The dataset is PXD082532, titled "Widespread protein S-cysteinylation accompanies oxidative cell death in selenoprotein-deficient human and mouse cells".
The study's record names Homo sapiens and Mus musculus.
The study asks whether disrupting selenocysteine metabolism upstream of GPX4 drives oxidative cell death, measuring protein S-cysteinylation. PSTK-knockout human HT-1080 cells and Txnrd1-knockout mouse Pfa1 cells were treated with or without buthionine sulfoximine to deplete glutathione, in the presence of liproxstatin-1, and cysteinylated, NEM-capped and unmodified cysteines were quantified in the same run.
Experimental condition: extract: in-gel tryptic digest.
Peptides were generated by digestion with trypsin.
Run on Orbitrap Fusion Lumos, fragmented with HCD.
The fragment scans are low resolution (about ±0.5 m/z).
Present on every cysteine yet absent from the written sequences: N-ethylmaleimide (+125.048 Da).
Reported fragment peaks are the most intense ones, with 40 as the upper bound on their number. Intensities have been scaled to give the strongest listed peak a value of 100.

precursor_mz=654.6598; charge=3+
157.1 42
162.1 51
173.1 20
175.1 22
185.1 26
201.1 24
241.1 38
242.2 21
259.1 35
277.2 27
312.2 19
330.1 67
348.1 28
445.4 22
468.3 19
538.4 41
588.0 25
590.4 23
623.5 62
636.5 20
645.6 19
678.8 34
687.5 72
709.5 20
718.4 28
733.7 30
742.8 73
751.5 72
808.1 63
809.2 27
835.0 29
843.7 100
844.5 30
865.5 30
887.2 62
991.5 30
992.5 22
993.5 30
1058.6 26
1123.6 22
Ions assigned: 175.1 y1 | 445.4 y3 | 538.4 y9++ | 588.0 y10++ | 623.5 y11++ | 687.5 y12++ | 751.5 y13++ | 808.1 y14++ | 843.7 y15++ | 277.2 b2 | 348.1 b3 | 157.1 y1-H2O | 259.1 b2-H2O | 330.1 b3-H2O | 162.1 a1 | 887.2 y16++ or b8
First choice: (ac)-FSALQQAVPTESTDNRR [more likely than not]
Neutral mass: 1960.958 Da